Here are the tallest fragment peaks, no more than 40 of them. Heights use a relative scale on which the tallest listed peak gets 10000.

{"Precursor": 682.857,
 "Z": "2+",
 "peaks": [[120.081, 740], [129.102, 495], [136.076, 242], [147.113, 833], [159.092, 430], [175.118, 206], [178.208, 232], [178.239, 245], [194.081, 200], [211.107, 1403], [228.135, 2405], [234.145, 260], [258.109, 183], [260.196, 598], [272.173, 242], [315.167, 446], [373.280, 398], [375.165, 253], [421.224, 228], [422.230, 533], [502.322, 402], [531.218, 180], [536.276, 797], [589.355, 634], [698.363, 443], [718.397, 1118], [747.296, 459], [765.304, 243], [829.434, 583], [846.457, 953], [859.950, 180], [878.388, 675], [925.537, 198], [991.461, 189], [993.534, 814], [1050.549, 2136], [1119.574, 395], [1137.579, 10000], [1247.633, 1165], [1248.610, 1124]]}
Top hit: VQSGFQESEILK (very strong, 99%)
Calculated monoisotopic mass: 1363.6983 Da
Matched intensity: 81%
Bond coverage: 10 of 11
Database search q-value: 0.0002
Explained peaks: {"y10": 1137.579, "b2": 228.135, "y9": 1050.549, "b2-NH3": 211.107, "y11-H2O": 1247.633, "y11-NH3": 1248.610, "y6": 718.397, "y7": 846.457, "y1": 147.113, "y8": 993.534, "Imm-F": 120.081, "y5": 589.355, "y2": 260.196, "y7-NH3": 829.434, "y1-H2O": 129.102, "b3": 315.167, "y4": 502.322, "y3": 373.280, "y10-H2O": 1119.574, "internal-QE": 258.109}

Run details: The study covers Spodoptera frugiperda and Trichoplusia ni. Digest: trypsin. Peaks come from MaxQuant's processed lists, in which most multiply charged fragments are given as 1+.